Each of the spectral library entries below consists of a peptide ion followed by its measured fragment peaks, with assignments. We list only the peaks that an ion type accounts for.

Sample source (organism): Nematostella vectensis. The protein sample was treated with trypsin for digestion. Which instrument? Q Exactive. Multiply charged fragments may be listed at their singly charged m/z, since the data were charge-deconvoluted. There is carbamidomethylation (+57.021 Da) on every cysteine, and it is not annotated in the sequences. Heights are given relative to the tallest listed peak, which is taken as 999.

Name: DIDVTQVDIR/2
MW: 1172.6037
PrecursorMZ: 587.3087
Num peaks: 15
84.045 75 immonium Q-NH3
86.097 573 immonium L/I
88.040 52 a1
101.071 52 immonium Q
175.119 250 y1
201.123 999 a2
229.118 300 b2
288.203 440 y2
344.145 382 b3
403.230 28 y3
502.296 50 y4
630.356 110 y5
731.406 471 y6
830.469 119 y7
945.502 396 y8
Reliability: 99%

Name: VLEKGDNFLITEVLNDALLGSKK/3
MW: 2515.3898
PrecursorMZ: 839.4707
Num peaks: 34
185.165 233 a2
197.128 106 IT-H2O internal
213.160 187 b2
215.139 99 IT internal
228.134 87 LN internal
231.096 138 TE internal
330.166 104 TEV internal
419.262 293 y4
532.346 236 y5
565.321 108 b10++
645.428 97 y6
671.352 200 b12-H2O++
716.468 261 y7
756.391 208 b7
831.503 248 y8
875.458 154 a8
903.455 916 b8
945.536 974 y9
988.547 85 a9
999.519 185 b9-NH3
1016.540 903 b9
1058.622 999 y10
1129.623 258 b10
1157.689 545 y11
1212.666 418 b11-H2O
1230.679 209 b11
1286.739 266 y12
1359.706 225 b12
1387.778 739 y13
1458.771 137 b13
1500.872 220 y14
2047.098 164 y19
2304.246 317 y21
2516.391 706 precursor
Reliability: 99%

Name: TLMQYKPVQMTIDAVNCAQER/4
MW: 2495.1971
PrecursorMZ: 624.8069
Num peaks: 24
175.119 262 y1
187.144 560 a2
201.123 46 ID-CO internal
215.139 360 b2
229.118 61 ID internal
260.107 140 MQ internal
304.162 57 y2
325.186 61 PVQ internal
332.149 66 y5++
389.165 44 y6++
432.221 260 y3
465.214 43 y8-H2O++
503.258 468 y4
652.329 130 b11-H2O++
661.339 48 b11++
663.283 345 y5
760.301 363 y6-NH3
777.330 999 y6
876.405 52 y7
1062.458 53 y9
1089.556 52 b9
1157.532 844 y10-H2O
1220.602 48 b10
1549.775 114 b13
Reliability: 99%

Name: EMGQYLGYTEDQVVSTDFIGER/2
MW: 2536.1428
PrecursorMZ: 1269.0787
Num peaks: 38
175.119 109 y1
186.087 161 GQ internal
233.095 36 a2
243.080 41 b2-H2O
261.090 39 b2
300.100 25 b3-H2O
317.128 159 MGQ internal
334.175 15 YLG internal
349.150 75 GQY internal
361.183 282 y3
428.159 187 b4-H2O
446.168 57 b4
474.269 71 y4
480.189 31 MGQY internal
581.242 51 a5
591.219 275 b5-H2O
609.234 97 b5
621.336 323 y5
704.303 94 b6-H2O
722.315 63 b6
736.362 112 y6
761.323 95 b7-H2O
779.339 45 b7
837.407 140 y7
924.440 759 y8
942.397 30 b8
1005.493 27 y9-H2O
1023.508 423 y9
1122.575 200 y10
1233.615 68 y11-NH3
1250.635 125 y11
1365.664 247 y12
1494.702 228 y13
1595.752 666 y14
1758.823 256 y15
1797.821 65 y16-H2O
1815.835 999 y16
1928.931 153 y17
Reliability: 99%